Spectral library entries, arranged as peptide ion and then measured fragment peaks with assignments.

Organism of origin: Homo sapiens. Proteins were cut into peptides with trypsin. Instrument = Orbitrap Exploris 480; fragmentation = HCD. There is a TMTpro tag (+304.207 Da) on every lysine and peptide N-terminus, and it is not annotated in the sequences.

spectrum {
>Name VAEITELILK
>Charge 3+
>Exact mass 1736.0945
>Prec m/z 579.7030
mass | rel_int | label
--- | --- | ---
110.071 | 0.08 | 
120.081 | 0.19 | 
152.057 | 0.06 | 
175.119 | 0.06 | 
197.129 | 0.15 | 
199.181 | 0.12 | 
203.103 | 0.06 | int(TE-CO)
213.087 | 0.06 | int(TE-H2O)
220.286 | 0.06 | 
226.665 | 0.08 | 
230.170 | 0.18 | 
231.098 | 0.12 | int(TE)
232.177 | 0.08 | 
233.180 | 0.09 | 
284.125 | 0.07 | 
305.215 | 0.23 | cleaved tag
323.226 | 0.08 | 
388.289 | 0.12 | 
400.745 | 0.22 | 
404.282 | 0.25 | b1
409.752 | 0.08 | 
451.320 | 1.00 | y1
461.303 | 0.08 | 
475.321 | 0.24 | b2
562.353 | 0.33 | 
564.403 | 0.53 | y2
576.366 | 0.10 | a3
604.362 | 0.99 | b3
617.301 | 0.07 | 
625.887 | 0.06 | 
660.399 | 0.07 | 
677.490 | 0.10 | y3
717.446 | 0.39 | b4
800.484 | 0.22 | b5-H2O
818.495 | 0.25 | b5
929.531 | 0.12 | b6-H2O
947.536 | 0.28 | b6
1039.128 | 0.07 | 
1042.628 | 0.06 | 
1469.417 | 0.06 | 
}
Assignment confidence: 0.99

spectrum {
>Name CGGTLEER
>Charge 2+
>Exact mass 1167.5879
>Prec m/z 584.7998
mass | rel_int | label
--- | --- | ---
110.071 | 1.00 | 
112.087 | 0.30 | immonium R-NH3
113.071 | 0.12 | 
115.052 | 0.09 | 
115.087 | 0.20 | 
116.071 | 0.13 | 
120.081 | 0.15 | 
136.076 | 0.32 | 
143.082 | 0.06 | 
158.093 | 0.28 | y1-NH3
175.119 | 0.99 | y1
187.144 | 0.06 | 
195.076 | 0.07 | 
207.077 | 0.08 | 
212.103 | 0.06 | 
226.119 | 0.09 | 
226.667 | 0.06 | 
230.170 | 0.22 | 
233.181 | 0.14 | 
269.125 | 0.12 | 
287.135 | 0.10 | y2-NH3
303.178 | 0.08 | 
304.162 | 0.33 | y2
305.215 | 0.42 | cleaved tag
323.225 | 0.32 | 
388.252 | 0.09 | 
388.288 | 0.13 | 
419.258 | 0.09 | 
451.321 | 0.22 | 
453.255 | 0.11 | 
468.277 | 0.07 | 
617.258 | 0.08 | 
623.315 | 0.26 | b4
736.400 | 0.09 | b5
990.434 | 0.07 | 
996.453 | 0.09 | 
1007.461 | 0.16 | 
1008.460 | 0.29 | 
1011.469 | 0.14 | 
1013.478 | 0.31 | 
}
Assignment confidence: 0.98

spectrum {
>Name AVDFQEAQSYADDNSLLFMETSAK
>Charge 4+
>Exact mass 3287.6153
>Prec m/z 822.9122
mass | rel_int | label
--- | --- | ---
120.081 | 1.00 | immonium F
136.076 | 0.23 | immonium Y
200.103 | 0.05 | int(AQ)
223.108 | 0.06 | 
230.170 | 0.09 | 
235.108 | 0.08 | int(YA)
241.082 | 0.05 | 
251.122 | 0.07 | 
258.109 | 0.07 | int(QE)
261.091 | 0.05 | int(ME)
276.134 | 0.08 | int(FQ)
305.215 | 0.10 | cleaved tag
317.109 | 0.06 | int(DNS)
323.225 | 0.05 | 
329.146 | 0.05 | int(QEA)
346.107 | 0.14 | 
369.212 | 0.12 | 
376.251 | 0.20 | b1
388.287 | 0.05 | 
414.126 | 0.05 | 
433.240 | 0.09 | 
451.320 | 0.47 | y1
475.320 | 0.30 | b2
497.762 | 0.10 | 
518.362 | 0.07 | 
522.356 | 0.33 | y2
590.347 | 0.88 | b3
591.380 | 0.05 | y3-H2O
604.363 | 0.07 | 
609.388 | 0.27 | y3
710.437 | 0.20 | y4
737.415 | 0.32 | b4
839.480 | 0.12 | y5
865.472 | 0.24 | b5
966.522 | 0.05 | a6
970.519 | 0.09 | y6
994.515 | 0.20 | b6
1065.552 | 0.12 | b7
1117.590 | 0.05 | y7
1193.616 | 0.05 | b8
}
Assignment confidence: 0.99

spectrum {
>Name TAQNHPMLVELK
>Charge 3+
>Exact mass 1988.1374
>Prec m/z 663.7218
mass | rel_int | label
--- | --- | ---
110.071 | 1.00 | immonium H
153.102 | 0.11 | 
201.106 | 0.20 | int(PM-CO)
224.114 | 0.06 | 
229.101 | 0.28 | int(PM)
230.170 | 0.13 | 
233.180 | 0.06 | 
235.119 | 0.05 | int(HP)
305.215 | 0.12 | cleaved tag
342.185 | 0.18 | int(PML)
388.288 | 0.06 | 
406.223 | 0.11 | 
406.262 | 0.15 | b1
414.736 | 0.22 | 
428.733 | 0.24 | b5^2+
451.320 | 0.31 | y1
477.260 | 0.06 | b6^2+
477.299 | 0.14 | b2
528.783 | 0.08 | 
542.780 | 0.13 | b7^2+
548.373 | 0.13 | 
564.404 | 0.21 | y2
570.295 | 0.05 | int(PMLVE)
577.363 | 0.06 | a3
585.325 | 0.05 | 
599.322 | 0.05 | b8^2+
605.358 | 0.29 | b3
666.346 | 0.06 | 
675.440 | 0.04 | y3-H2O
691.406 | 0.11 | a4
693.447 | 0.22 | y3
718.398 | 0.04 | 
719.401 | 0.66 | b4
779.430 | 0.04 | 
792.515 | 0.16 | y4
828.465 | 0.13 | a5
839.432 | 0.06 | b5-NH3
856.459 | 0.16 | b5
905.599 | 0.10 | y5
1133.693 | 0.08 | y7
}
Assignment confidence: 0.99